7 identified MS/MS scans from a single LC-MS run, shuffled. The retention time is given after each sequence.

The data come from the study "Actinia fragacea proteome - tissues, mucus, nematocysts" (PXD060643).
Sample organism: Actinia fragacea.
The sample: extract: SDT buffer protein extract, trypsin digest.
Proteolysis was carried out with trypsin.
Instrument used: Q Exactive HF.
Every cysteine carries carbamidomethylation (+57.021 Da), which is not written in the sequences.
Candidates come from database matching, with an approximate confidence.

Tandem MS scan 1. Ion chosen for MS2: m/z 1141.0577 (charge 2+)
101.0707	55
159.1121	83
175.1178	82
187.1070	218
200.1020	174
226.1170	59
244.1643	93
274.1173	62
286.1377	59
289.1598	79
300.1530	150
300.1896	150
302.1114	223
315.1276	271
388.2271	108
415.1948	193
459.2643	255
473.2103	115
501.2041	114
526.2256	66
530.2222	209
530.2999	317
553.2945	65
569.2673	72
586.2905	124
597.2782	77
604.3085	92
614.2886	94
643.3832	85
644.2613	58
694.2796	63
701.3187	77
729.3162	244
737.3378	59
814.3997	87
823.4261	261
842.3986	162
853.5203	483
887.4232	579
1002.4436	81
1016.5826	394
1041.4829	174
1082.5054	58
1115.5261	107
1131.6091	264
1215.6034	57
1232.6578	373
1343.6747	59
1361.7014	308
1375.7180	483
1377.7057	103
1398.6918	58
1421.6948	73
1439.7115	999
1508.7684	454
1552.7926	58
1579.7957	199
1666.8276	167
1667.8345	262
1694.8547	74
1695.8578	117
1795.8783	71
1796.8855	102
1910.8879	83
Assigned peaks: y(2) (244.1643) | y(5) (604.3085) | y(8) (887.4232) | y(9) (1002.4436) | y(10) (1115.5261) | y(13) (1439.7115) | y(14) (1552.7926) | y(15) (1667.8345) | b(2) (200.1020) | b(3) (315.1276) | b(4) (501.2041) | b(5) (614.2886) | b(6) (729.3162) | b(7) (842.3986) | y(6)-18 (701.3187) | y(8)-64 (823.4261) | y(13)-64 (1375.7180) | y(13)-18 (1421.6948) | a(4) (473.2103) | a(5) (586.2905) | a(7) (814.3997) | internal DWL (415.1948) | internal DWLD (530.2222) | internal PQVLD (553.2945) | Imm-Q (101.0707)
Candidate sequences:
1) AQDWLDIPQVLDPADM(+15.99)VNPK, near certain
Elution time: 74.6 minutes

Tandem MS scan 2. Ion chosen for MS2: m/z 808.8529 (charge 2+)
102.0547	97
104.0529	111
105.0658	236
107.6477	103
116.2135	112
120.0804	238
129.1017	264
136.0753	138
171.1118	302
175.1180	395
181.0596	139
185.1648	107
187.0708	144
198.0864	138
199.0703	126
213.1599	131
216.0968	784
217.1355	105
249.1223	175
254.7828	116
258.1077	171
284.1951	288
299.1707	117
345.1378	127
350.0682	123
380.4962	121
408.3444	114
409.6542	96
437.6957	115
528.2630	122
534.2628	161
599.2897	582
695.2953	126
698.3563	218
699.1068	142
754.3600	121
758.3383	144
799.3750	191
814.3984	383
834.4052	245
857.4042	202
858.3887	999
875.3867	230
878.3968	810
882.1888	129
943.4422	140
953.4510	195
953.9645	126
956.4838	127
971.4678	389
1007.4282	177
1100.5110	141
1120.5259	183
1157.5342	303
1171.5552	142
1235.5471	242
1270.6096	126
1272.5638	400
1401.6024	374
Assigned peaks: y(1) (175.1180) | y(5) (599.2897) | y(6) (698.3563) | y(7) (858.3887) | y(8) (971.4678) | y(9) (1100.5110) | y(10) (1157.5342) | y(11) (1272.5638) | y(12) (1401.6024) | b(2) (216.0968) | b(3) (345.1378) | b(2)-18 (198.0864) | b(2)-17 (199.0703) | internal GE (187.0708) | internal QE (258.1077) | Imm-E (102.0547) | Imm-F (120.0804) | Imm-Y (136.0753)
Candidate sequences:
1) SQEDGEICVGGYFR, near certain
Elution time: 49.1 minutes

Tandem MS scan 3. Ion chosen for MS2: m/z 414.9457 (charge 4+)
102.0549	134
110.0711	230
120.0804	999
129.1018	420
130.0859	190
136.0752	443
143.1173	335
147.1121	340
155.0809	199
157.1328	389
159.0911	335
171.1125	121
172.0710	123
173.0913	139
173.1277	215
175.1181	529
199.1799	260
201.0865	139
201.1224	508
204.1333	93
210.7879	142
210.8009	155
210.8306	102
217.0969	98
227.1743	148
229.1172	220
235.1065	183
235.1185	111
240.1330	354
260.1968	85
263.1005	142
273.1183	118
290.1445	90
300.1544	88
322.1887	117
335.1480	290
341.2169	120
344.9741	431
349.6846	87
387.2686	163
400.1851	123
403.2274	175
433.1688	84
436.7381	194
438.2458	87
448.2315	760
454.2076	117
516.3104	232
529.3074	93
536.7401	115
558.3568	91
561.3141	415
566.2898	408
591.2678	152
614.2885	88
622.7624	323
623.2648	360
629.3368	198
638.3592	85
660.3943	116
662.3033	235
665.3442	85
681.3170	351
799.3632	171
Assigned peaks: y(1) (147.1121) | y(3) (454.2076) | y(4) (591.2678) | y(5) (662.3033) | y(6) (799.3632) | y(6)^2+ (400.1851) | y(8)^2+ (536.7401) | y(10)^2+ (622.7624) | b(2) (229.1172) | b(3) (300.1544) | y(1)-18 (129.1018) | y(1)-17 (130.0859) | a(2) (201.1224) | Imm-E (102.0549) | Imm-H (110.0711) | Imm-F (120.0804) | Imm-W (159.0911) | y(10)^2+ isotope (623.2648)
Candidate sequences:
1) VEAIGDSWHAHCFK, near certain
Elution time: 29.8 minutes

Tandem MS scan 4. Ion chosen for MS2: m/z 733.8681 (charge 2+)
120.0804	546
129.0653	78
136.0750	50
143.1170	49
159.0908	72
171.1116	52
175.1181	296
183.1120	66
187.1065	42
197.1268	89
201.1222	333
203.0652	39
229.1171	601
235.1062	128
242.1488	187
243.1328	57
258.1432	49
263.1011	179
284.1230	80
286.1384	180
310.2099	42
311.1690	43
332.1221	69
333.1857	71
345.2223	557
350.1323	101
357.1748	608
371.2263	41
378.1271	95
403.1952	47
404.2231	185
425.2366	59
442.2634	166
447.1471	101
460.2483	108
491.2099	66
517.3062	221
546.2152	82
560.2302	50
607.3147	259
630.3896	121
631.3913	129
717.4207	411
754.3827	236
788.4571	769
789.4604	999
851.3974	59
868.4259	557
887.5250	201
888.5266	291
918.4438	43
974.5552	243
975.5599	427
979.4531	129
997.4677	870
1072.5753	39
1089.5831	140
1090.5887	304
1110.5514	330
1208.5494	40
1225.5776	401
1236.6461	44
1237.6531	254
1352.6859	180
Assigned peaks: y(1) (175.1181) | y(3) (345.2223) | y(4) (460.2483) | y(5) (607.3147) | y(6) (754.3827) | y(7) (868.4259) | y(8) (997.4677) | y(9) (1110.5514) | y(10) (1225.5776) | b(2) (129.0653) | b(3) (242.1488) | b(4) (357.1748) | y(7)-17 (851.3974) | y(8)-18 (979.4531) | y(10)-17 (1208.5494) | internal GLD (286.1384) | Imm-F (120.0804)
Candidate sequences:
1) AGLDIENFFDGIR, near certain
Elution time: 75.0 minutes

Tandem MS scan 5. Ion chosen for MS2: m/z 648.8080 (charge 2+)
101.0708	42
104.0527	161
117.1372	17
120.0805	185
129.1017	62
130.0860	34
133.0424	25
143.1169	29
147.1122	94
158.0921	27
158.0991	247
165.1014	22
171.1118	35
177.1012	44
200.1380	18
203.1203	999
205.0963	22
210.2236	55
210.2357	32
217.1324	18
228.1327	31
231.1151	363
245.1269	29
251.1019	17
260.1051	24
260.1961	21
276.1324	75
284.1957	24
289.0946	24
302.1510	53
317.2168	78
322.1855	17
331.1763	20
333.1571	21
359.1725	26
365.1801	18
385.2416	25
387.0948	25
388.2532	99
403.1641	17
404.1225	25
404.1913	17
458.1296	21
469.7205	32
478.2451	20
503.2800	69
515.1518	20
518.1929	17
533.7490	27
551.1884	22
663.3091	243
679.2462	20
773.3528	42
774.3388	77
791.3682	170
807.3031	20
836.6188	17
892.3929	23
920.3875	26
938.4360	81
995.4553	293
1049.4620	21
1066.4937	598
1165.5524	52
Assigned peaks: y(1) (147.1122) | y(2) (260.1961) | y(3) (317.2168) | y(4) (388.2532) | y(5) (503.2800) | y(6) (663.3091) | y(7) (791.3682) | y(8) (938.4360) | y(8)^2+ (469.7205) | y(9) (995.4553) | y(10) (1066.4937) | y(10)^2+ (533.7490) | y(11) (1165.5524) | b(2) (231.1151) | b(3) (302.1510) | b(4) (359.1725) | y(1)-18 (129.1017) | y(1)-17 (130.0860) | y(7)-18 (773.3528) | y(7)-17 (774.3388) | y(10)-17 (1049.4620) | a(2) (203.1203) | a(4) (331.1763) | internal VA-28 (143.1169) | internal VA (171.1118) | internal GF-28 (177.1012) | internal GF (205.0963) | internal VAG (228.1327) | internal FQ (276.1324) | internal QC (289.0946) | internal QCD (404.1225) | internal AGFQ (404.1913) | internal FQCD (551.1884) | Imm-Q (101.0708) | Imm-M (104.0527) | Imm-F (120.0805) | Imm-C(cam) (133.0424)
Candidate sequences:
1) MVAGFQCDAGLK, near certain
Elution time: 37.7 minutes

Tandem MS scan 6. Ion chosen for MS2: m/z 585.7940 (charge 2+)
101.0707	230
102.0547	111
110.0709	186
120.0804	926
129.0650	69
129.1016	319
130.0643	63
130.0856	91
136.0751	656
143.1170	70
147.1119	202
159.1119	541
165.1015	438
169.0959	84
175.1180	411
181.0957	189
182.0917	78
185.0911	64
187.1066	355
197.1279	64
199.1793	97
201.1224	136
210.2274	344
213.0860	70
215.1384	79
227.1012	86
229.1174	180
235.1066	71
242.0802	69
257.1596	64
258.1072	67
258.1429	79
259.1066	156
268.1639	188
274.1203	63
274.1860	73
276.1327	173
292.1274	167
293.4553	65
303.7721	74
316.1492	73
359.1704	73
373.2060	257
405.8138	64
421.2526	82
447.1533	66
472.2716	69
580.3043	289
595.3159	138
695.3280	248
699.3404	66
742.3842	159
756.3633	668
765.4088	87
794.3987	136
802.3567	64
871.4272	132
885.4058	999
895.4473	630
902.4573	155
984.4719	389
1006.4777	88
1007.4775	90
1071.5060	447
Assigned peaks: y(1) (175.1180) | y(2) (274.1860) | y(3) (421.2526) | y(5) (699.3404) | y(6) (756.3633) | y(7) (885.4058) | y(8) (984.4719) | y(9) (1071.5060) | b(2) (187.1066) | y(2)-17 (257.1596) | b(2)-18 (169.0959) | b(3)-18 (268.1639) | a(2) (159.1119) | internal VE-28 (201.1224) | internal VE (229.1174) | internal SVE (316.1492) | Imm-E (102.0547) | Imm-F (120.0804) | Imm-Y (136.0751)
Candidate sequences:
1) VSVEGDYFVR, near certain
Elution time: 41.6 minutes

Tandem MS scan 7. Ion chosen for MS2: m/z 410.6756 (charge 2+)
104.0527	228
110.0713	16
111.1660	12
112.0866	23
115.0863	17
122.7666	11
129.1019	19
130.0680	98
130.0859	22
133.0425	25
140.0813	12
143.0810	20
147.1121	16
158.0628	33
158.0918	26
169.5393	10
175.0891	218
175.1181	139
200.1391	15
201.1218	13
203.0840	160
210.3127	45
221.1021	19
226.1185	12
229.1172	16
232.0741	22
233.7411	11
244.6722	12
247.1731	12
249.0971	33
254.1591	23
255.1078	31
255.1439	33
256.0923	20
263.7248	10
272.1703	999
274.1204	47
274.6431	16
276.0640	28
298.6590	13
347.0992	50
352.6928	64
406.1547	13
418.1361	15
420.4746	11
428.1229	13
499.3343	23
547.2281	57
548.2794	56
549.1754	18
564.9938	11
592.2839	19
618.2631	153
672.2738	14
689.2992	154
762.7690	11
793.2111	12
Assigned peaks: y(1) (175.1181) | y(2) (272.1703) | y(4) (547.2281) | y(5) (618.2631) | y(6) (689.2992) | b(2) (203.0840) | b(3) (274.1204) | b(5) (549.1754) | y(1)-17 (158.0918) | y(2)-18 (254.1591) | y(2)-17 (255.1439) | y(6)-17 (672.2738) | a(2) (175.0891) | internal AA-28 (115.0863) | internal AA (143.0810) | internal AC (232.0741) | internal CD (276.0640) | internal ACD (347.0992) | internal AACD (418.1361) | Imm-M (104.0527) | Imm-R-17 (112.0866) | Imm-C(cam) (133.0425)
Candidate sequences:
1) MAACDPR, very likely
Elution time: 9.9 minutes